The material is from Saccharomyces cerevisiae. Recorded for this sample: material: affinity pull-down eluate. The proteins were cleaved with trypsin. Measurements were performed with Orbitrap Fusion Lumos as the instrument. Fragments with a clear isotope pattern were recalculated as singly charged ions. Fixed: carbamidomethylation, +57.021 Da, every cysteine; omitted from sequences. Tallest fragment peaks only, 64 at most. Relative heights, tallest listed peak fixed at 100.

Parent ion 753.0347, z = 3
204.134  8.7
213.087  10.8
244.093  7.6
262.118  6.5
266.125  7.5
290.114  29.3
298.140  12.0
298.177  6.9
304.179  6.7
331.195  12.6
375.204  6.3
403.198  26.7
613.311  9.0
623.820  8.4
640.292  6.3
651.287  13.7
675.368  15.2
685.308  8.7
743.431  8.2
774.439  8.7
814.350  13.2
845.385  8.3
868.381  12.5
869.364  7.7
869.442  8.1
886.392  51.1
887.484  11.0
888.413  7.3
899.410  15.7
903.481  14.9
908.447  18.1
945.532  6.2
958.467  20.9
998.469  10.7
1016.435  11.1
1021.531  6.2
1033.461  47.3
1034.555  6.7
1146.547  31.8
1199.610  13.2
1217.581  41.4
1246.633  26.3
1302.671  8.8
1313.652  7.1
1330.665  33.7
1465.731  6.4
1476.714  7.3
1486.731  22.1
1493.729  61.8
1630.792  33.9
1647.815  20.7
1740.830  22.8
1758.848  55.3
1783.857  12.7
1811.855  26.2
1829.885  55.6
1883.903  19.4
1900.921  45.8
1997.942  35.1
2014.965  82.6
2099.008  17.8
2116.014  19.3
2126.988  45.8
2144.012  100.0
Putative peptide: [Formyl]-NFLAPAEPDEEIEVTIEQGK
Assignment confidence: toss-up
Neutral mass: 2256.082 Da
Explained peaks: 290.114 b2 | 403.198 b3 | 1486.731 y13 | 675.368 y6 | 903.481 y8 | 1783.857 y16 | 774.439 y7 | 204.134 y2 | 262.118 a2 | 375.204 a3